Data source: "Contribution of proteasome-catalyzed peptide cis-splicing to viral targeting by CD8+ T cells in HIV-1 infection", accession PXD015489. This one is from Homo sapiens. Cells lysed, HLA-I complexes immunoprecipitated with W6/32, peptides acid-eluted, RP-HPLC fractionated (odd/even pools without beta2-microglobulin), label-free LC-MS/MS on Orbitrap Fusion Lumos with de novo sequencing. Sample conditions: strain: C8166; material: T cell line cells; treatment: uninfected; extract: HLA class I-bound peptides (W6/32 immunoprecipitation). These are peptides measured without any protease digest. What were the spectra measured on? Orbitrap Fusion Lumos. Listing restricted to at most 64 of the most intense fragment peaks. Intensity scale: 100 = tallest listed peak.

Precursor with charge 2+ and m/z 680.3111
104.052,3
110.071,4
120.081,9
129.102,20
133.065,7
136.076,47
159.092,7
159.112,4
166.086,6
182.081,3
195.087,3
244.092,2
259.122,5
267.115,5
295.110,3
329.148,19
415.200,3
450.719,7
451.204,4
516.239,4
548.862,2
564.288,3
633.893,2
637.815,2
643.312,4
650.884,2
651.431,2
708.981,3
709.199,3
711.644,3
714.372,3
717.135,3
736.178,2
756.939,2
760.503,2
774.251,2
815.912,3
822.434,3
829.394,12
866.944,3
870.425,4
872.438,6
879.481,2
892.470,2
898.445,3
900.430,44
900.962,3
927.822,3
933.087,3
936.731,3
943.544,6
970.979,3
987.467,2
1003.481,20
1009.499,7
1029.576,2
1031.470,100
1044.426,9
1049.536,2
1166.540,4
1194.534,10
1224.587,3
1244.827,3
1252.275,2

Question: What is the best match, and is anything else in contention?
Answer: {"AEQRSAWAMYF": "high"}

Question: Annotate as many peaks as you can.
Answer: b9 1031.470, imm. Y 136.076, b8 900.430, a9 1003.481, b3 329.148, b7 829.394, b10 1194.534, imm. F 120.081, b8++ 450.719, imm. W 159.092, a8 872.438, y1 166.086, int. MY-CO 267.115, a10 1166.540, b6 643.312, b9++ 516.239, imm. M 104.052, int. MY 295.110, b7++ 415.200

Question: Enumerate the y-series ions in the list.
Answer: y1.

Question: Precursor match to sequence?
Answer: Since the calculated m/z is 680.3112, the error works out to -0.1 ppm.

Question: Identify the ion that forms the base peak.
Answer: The identity of the m/z 1031.470 peak is b9: the first 9 residues (AEQRSAWAM), charge 1+.